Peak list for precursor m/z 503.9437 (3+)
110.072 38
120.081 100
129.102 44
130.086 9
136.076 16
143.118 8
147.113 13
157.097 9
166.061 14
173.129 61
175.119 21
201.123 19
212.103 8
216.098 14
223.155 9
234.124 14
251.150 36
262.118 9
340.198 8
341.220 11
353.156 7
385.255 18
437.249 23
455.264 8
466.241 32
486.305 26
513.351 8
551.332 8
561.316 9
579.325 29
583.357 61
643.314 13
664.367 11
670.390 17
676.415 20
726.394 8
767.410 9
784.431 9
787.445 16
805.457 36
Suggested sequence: LHSGALFNSPPNKK 99%
Modifications: none; Formula: C68H108N20O19; Monoisotopic mass: 1508.8100 Da; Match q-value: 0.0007
Identified fragments: imm(F) (120.081), y5+ (583.357), y1-H2O+ (129.102), imm(H) (110.072), b2+ (251.150), b5+ (466.241), b6+ (579.325), y4+ (486.305), PPNK internal (437.249), y6+ (670.390), FN-CO internal (234.124), SGA internal (216.098), y1+ (147.113), y1-NH3+ (130.086), b6-H2O+ (561.316), a2+ (223.155), FN internal (262.118), y7+ (784.431), y7-NH3+ (767.410), b7+ (726.394), a6+ (551.332), PN internal (212.103), PNK internal (340.198), HSGA internal (353.156)

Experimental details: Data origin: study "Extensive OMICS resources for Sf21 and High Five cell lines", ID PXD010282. The study's record names Spodoptera frugiperda and Trichoplusia ni. Conditions of this sample: strain: Sf21; material: cells; extract: tryptic peptides, high pH reversed-phase prefractionated; method: MaxQuant Andromeda peak list, HCD FTMS. The proteins were cleaved with trypsin. Fragments with a clear isotope pattern were recalculated as singly charged ions.